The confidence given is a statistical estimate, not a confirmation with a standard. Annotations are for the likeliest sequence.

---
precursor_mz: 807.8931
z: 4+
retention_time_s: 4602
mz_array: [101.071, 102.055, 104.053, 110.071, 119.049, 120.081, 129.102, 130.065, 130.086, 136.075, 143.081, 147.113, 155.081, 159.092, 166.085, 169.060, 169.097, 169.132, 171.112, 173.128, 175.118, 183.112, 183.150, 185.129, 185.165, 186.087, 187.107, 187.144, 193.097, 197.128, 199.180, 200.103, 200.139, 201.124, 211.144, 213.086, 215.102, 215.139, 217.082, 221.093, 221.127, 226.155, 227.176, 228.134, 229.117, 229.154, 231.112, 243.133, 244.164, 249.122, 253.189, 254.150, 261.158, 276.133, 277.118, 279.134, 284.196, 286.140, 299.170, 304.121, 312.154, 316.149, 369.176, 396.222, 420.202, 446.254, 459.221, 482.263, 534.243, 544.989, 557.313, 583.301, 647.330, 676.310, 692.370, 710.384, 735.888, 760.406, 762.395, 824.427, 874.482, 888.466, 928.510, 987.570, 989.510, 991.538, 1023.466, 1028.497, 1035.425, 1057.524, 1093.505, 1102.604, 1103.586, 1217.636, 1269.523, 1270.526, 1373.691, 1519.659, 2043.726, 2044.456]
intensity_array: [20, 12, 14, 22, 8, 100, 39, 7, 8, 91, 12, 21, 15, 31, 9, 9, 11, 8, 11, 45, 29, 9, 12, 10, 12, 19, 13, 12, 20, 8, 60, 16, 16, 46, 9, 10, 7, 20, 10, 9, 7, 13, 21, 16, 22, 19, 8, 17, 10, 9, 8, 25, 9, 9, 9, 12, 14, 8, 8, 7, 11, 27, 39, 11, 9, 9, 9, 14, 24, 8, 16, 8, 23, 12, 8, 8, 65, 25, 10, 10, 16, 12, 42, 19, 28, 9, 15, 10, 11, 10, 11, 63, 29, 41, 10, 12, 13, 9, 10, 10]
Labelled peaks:
m/z 735.89: y13^2+
m/z 1102.60: y9
m/z 201.12: a2
m/z 1217.64: y10
m/z 369.18: internal-PGVD
m/z 175.12: y1
m/z 989.51: y8
m/z 760.41: y6
m/z 254.15: internal-PGV
m/z 534.24: y4
m/z 647.33: y5
m/z 229.12: b2
m/z 101.07: immonium Q
m/z 104.05: immonium M
m/z 482.26: internal-PGVDL
m/z 888.47: y7
m/z 102.06: immonium E
m/z 762.40: y14-H2O^2+
m/z 420.20: y3
Assignment: DLQNVSTGDVNVEMNAAPGVDLTQLLNNMR
Probability correct: 0.90
Mods: none
Mass error: -3.6 ppm
Cleavages seen: 11 of 29
Precursor neutral mass: 3227.543 Da
Residues the ladder does not order: D1-L2, Q3-A17, P18-V20, N28-M29

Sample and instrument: Experimental condition: organism: Halichondria panicea; material: dissociated sponge cells. The protein sample was treated with trypsin for digestion. Fragmentation was carried out by HCD, with Q Exactive Plus as the instrument.